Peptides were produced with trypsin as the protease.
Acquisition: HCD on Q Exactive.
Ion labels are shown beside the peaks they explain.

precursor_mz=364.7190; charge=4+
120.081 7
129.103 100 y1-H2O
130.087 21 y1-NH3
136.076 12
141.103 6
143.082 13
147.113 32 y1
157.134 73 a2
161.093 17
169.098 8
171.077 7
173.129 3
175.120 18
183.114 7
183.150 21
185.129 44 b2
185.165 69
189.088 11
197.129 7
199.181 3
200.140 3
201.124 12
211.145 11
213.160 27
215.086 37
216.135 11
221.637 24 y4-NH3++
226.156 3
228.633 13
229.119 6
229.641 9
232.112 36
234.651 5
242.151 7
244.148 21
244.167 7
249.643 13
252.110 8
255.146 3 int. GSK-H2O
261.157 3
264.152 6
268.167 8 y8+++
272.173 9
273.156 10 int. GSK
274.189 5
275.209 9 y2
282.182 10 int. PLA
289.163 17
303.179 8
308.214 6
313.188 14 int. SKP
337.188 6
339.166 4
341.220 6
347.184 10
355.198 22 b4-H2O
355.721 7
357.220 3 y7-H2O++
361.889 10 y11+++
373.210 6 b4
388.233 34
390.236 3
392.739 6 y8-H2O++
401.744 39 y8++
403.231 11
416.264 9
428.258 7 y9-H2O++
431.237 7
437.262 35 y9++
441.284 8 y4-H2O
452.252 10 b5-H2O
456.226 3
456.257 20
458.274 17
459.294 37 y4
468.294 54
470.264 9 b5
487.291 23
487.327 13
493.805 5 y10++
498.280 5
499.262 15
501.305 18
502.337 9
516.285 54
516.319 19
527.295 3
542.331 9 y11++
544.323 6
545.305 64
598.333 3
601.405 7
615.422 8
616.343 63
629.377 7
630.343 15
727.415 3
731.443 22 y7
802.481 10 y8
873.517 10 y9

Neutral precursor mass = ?
In daltons, 1454.847, from (m/z − 1.00728) × 4.

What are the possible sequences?
- AITSPLAAGSKPSKK	0.99

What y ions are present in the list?
y1, y2, y4, y7, y8, y9, y10 and y11.

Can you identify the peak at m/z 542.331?
Ion: y11++. m/z: 542.331. Corresponds to the last 11 residues (PLAAGSKPSKK), charge 2+.

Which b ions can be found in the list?
b2, b4 and b5.

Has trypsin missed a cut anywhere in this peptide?
1 missed, following K14.